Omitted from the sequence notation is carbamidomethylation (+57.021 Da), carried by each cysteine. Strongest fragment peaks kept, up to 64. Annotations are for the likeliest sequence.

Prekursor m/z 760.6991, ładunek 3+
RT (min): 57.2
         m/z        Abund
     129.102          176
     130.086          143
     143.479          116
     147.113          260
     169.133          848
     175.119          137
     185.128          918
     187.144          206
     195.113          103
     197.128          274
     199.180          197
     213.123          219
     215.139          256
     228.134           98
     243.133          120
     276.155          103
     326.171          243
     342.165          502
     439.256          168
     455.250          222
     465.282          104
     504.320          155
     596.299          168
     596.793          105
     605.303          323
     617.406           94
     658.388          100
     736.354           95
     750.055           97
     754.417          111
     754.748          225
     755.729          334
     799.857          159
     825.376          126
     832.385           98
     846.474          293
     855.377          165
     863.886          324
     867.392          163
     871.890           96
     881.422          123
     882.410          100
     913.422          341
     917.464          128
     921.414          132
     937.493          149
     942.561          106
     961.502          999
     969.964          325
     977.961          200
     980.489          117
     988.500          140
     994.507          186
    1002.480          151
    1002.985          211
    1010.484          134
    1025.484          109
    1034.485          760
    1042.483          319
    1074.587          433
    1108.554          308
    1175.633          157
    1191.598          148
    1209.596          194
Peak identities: 147.113: y1; 276.155: y2; 736.354: y6; 867.392: y7; 799.857: y13²⁺; 863.886: y14²⁺; 913.422: y15²⁺; 969.964: y16²⁺; 1034.485: y17²⁺; 213.123: b2; 342.165: b3; 455.250: b4; 129.102: y1-H2O; 130.086: y1-NH3; 855.377: y14-NH3²⁺; 881.422: y15-CH4SO²⁺; 1002.480: y17-CH4SO²⁺; 1025.484: y17-H2O²⁺; 195.113: b2-H2O; 185.128: a2; 1002.985: y17-CH4SO²⁺+i
Peptide: (ac)-AVELVQMDEDKLMEAM(ox)IEK - 80%

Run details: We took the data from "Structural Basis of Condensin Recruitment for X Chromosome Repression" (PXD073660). The biological material was derived from Caenorhabditis elegans. Recorded for this sample: treatment: BS3 cross-linking; dose: 0.5 mM BS3; extract: in-gel trypsin digest of cross-linked bands. Proteins were cut into peptides with trypsin. For these measurements the instrument was Orbitrap Ascend.